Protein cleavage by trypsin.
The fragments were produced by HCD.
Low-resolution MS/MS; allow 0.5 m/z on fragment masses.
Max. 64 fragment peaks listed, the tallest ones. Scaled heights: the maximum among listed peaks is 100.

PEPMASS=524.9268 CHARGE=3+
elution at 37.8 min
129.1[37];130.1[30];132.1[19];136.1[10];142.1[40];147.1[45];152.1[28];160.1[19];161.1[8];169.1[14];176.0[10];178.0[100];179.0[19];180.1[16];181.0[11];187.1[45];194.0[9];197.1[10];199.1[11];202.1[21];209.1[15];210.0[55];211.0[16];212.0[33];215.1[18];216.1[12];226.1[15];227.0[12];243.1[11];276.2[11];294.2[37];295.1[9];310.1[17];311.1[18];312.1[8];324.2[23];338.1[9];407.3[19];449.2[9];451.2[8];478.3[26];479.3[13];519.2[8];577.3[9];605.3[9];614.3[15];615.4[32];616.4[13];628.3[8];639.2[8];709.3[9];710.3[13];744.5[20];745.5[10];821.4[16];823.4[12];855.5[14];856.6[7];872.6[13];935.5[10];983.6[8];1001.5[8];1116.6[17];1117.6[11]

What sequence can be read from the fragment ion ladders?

Precursor at m/z 524.9268 and 3+, hence neutral mass 1571.759 Da.

y series, C-terminal residue first, counted from water plus a proton (19.018):
y1 147.1: +128.1 = K/Q
y2 294.2: +147.1 = F
y3 407.3: +113.1 = L/I
y4 478.3: +71.0 = A
y5 615.4: +137.1 = H
y6 744.5: +129.1 = E
y7 872.6: +128.1 = K/Q
y8 1001.5: +128.9 = E
y9 1116.6: +115.1 = D
Whole peptide (MH+) minus the last y ion: 456.2 = a gap that this step does not resolve

Combined: <gap 456.2>DE(K/Q)EHALF(K/Q). These steps give only the mass of each gap. Leu and Ile weigh the same, so both are written L.

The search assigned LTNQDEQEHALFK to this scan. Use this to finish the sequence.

- LTNQ: calculated 456.233, observed 456.2
The peptide's calculated mass is 1571.758 Da.

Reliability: firm, 99%
Fragment matches: 129.1 -> y1-H2O+ | 147.1 -> y1+ | 187.1 -> a2+ | 197.1 -> b2-H2O+ | 215.1 -> b2+ | 294.2 -> y2+ | 407.3 -> y3+ | 478.3 -> y4+ | 519.2 -> prec-H2O+++ | 615.4 -> y5+ | 616.4 -> y5+ 13C | 744.5 -> y6+ | 745.5 -> y6+ 13C | 855.5 -> y7-NH3+ | 856.6 -> y7-NH3+ 13C | 872.6 -> y7+ | 983.6 -> y8-H2O+ | 1001.5 -> y8+ | 1116.6 -> y9+ | 1117.6 -> y9+ 13C